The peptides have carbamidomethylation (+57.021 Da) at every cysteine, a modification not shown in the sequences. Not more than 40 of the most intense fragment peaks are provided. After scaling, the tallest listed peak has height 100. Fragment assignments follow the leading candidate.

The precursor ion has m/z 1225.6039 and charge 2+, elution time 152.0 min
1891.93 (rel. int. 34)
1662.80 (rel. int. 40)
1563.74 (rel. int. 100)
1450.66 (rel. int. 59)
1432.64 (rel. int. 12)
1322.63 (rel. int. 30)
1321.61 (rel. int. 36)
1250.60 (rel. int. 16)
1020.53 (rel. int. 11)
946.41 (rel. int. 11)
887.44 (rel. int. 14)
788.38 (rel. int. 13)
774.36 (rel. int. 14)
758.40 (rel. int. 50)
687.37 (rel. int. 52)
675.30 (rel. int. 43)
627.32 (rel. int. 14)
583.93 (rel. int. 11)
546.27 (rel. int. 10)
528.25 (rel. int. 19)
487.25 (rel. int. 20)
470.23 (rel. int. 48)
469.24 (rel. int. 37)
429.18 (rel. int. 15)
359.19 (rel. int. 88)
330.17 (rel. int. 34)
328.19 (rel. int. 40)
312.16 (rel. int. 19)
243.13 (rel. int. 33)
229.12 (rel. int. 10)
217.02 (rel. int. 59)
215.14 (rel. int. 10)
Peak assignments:
359.19 → y3
487.25 → y4
687.37 → y6
758.40 → y7
1020.53 → y9
1250.60 → y11
1321.61 → y12
1450.66 → y13
1563.74 → y14
1662.80 → y15
243.13 → b2
330.17 → b3
675.30 → b6
788.38 → b7
887.44 → b8
469.24 → y4-H2O
470.23 → y4-NH3
1432.64 → y13-H2O
312.16 → b3-H2O
215.14 → a2
229.12 → DL internal
328.19 → VDL internal
Call: IESMVDLVIEADDYVASIQPDK, secure
Formula: C107H172N24O39S
Theoretical neutral mass: 2449.1934 Da
Precursor error: -0.1 ppm
Cleavages seen: 13 of 21
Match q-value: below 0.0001
Source protein: Sua5/YciO/YrdC/YwlC family protein (IGS65_001690, A0AAX1K366)
Protein's organism: Streptococcus mutans
Order not fixed by the main ion series: I1-E2, M4-D6, Y14-V15, S17-I18, P20-K22

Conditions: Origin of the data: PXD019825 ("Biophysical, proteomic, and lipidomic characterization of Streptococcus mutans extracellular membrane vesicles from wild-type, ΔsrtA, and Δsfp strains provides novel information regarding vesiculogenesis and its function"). The sample analysed here came from Streptococcus mutans serotype C. Sample conditions: material: cytoplasmic membrane; medium: Terleckyj defined medium; genotype: sfp deletion. The digesting enzyme was trypsin. For these measurements the instrument was Q Exactive HF.